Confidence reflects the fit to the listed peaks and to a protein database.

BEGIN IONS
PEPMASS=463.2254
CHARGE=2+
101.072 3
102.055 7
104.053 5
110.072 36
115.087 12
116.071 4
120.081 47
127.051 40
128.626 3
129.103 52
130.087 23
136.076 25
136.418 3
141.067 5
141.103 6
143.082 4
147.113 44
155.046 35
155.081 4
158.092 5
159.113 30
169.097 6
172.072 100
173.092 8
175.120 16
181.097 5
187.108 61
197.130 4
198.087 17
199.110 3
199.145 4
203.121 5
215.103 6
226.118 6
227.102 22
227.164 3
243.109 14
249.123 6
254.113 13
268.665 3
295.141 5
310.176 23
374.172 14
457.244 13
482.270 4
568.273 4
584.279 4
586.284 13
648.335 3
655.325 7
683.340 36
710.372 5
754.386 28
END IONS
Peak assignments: 102.06 [immonium E], 120.08 [immonium F], 129.10 [y(1)-H2O], 130.09 [y(1)-NH3], 136.08 [immonium Y], 141.10 [internal-AP-CO], 147.11 [y(1)], 155.05 [b(2)-NH3], 169.10 [internal-AP], 172.07 [b(2)], 227.10 [internal-PE], 243.11 [b(3)], 310.18 [y(2)], 374.17 [internal-PEF], 457.24 [y(3)], 568.27 [y(4)-H2O], 586.28 [y(4)], 683.34 [y(5)], 754.39 [y(6)]
Call: GNAPEFYK
Confidence in the match: confident
Also possible: none
PTMs: none; Formula: C43H60N10O13; Calculated mass: 924.4341 Da; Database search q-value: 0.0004; Residues whose order the peaks leave open: G1-N2

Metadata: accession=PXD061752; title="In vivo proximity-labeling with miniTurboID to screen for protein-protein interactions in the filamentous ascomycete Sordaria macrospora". Sample: Sordaria macrospora. Proximity labeling (BioID) with a smaller miniTurboID biotin ligase was tested in the filamentous fungus Sordaria macrospora, using the STRIPAK interactor SCI1 as bait. Strains expressing SCI1-TurboID, SCI1-miniTurboID (complementing a sci1 deletion) or free TurboID (control) were grown in three biological replicates, and biotinylated proteins were enriched and identified by label-free LC-MS. Sample details: material: mycelium, biotin affinity-enriched proteins; medium: Biomalt maize medium. Proteins were digested with trypsin. MS/MS acquired on Q Exactive HF. Multiply charged fragments may be listed at their singly charged m/z, since the data were charge-deconvoluted.